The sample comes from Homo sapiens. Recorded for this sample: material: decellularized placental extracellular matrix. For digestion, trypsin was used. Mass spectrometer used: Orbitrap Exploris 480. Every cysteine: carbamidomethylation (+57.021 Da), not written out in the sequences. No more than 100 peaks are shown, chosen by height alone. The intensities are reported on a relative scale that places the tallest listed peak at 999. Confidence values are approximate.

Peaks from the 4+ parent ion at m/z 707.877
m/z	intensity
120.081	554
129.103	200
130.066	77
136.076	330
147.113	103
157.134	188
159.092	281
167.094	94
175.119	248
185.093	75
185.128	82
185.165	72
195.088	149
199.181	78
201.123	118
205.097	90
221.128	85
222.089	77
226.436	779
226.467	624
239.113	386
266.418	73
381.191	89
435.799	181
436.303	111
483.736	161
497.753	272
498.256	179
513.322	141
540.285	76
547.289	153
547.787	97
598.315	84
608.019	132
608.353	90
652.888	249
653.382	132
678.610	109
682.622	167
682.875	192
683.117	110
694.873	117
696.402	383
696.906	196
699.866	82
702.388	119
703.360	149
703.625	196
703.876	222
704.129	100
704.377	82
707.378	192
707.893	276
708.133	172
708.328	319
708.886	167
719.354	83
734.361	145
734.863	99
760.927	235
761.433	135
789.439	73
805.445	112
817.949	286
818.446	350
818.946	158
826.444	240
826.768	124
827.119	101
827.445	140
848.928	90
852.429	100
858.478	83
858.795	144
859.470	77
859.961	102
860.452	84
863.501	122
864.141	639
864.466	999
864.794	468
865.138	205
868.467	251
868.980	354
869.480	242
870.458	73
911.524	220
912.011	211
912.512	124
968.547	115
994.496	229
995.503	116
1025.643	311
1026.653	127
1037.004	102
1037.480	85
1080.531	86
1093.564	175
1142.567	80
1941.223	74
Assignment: THLDRLEEVTNESGYVDVLTLLRR - 90%
Chemical formula: C122H202N36O41
Theoretical neutral mass: 2827.4828 Da
Bond coverage: 11 of 23
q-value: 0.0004
From protein: Aromatase (CYP19A1, P11511)
Measured neutral mass: 2827.479 Da
Order taken from the database: D4-E8, G14-D17, V18-R23
Fragment matches: 864.14 (y22(3+)), 239.11 (b2), 696.40 (y12(2+)), 818.45 (y14(2+) 13C), 136.08 (Imm-Y), 817.95 (y14(2+)), 497.75 (b8(2+)), 868.47 (y15(2+)), 652.89 (y11(2+)), 175.12 (y1), 826.44 (y21(3+)), 760.93 (y13(2+)), 994.50 (b8), 703.88 (prec-17(4+) 13C), 703.63 (prec-17(4+)), 696.91 (y12(2+) 13C), 682.88 (y23(4+) 13C), 435.80 (y7(2+)), 498.26 (b8(2+) 13C), 1093.56 (b9), 682.62 (y23(4+)), 818.95 (y14(2+) 13C2), 547.29 (b9(2+)), 761.43 (y13(2+) 13C), 995.50 (b8 13C), 436.30 (y7(2+) 13C), 859.96 (y15-17(2+)), 704.13 (prec-17(4+) 13C2), 547.79 (b9(2+) 13C), 719.35 (b12(2+)), 704.38 (prec-17(4+) 13C3), 859.47 (y15-18(2+))